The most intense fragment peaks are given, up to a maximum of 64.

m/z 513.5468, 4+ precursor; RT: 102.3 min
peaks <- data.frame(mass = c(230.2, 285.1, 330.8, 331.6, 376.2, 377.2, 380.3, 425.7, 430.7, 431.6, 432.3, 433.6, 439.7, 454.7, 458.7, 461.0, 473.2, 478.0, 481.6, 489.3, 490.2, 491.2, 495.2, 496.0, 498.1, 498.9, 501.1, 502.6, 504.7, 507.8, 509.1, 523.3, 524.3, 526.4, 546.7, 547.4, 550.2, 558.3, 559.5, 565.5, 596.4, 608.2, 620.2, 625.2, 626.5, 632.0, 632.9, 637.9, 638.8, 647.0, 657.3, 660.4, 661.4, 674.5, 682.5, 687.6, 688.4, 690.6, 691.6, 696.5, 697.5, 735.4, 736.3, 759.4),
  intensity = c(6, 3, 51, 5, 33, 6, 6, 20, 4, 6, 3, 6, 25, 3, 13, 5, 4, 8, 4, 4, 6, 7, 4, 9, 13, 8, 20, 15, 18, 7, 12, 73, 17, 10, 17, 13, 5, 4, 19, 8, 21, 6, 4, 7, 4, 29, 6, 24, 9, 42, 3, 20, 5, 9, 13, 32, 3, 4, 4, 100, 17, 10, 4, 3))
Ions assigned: 376.2 = y1 +K[TMT6plex], 523.3 = y2 +F, 660.4 = y3 +H, 330.8 = y3^2, 759.4 = y4 +V, 491.2 = b3 +[TMT6plex]-SSS, 620.2 = b4 +E, 735.4 = b5 +D, 546.7 = b6^2 +K[TMT6plex], 596.4 = b7^2 +V, 647.0 = b8^2 +T, 696.5 = b9^2 +V, 559.5 = b11^3 +HF, 473.2 = b3-18, 637.9 = b8-18^2, 687.6 = b9-18^2, 509.1 = prec-18^4, 377.2 = y1+i, 524.3 = y2+i, 661.4 = y3+i, 736.3 = b5+i
Match: [TMT6plex]-SSSEDK[TMT6plex]VTVHFK[TMT6plex]
Estimated confidence: high
Precursor error: -4.2 ppm | Explained intensity: 57% | Cleavages seen: 9 of 11 | Order taken from the database: S1-S3

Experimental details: The sample was prepared from Rattus norvegicus. Experimental condition: strain: Han Wistar (RjHan:WI); time: 12 weeks on diet; diet: CDAA and CSAA animals mixed in one TMT plex. Enzymatic digestion was performed using trypsin. Run on Orbitrap Fusion Lumos, fragmented with CID. Fragment tolerance: 0.5 m/z.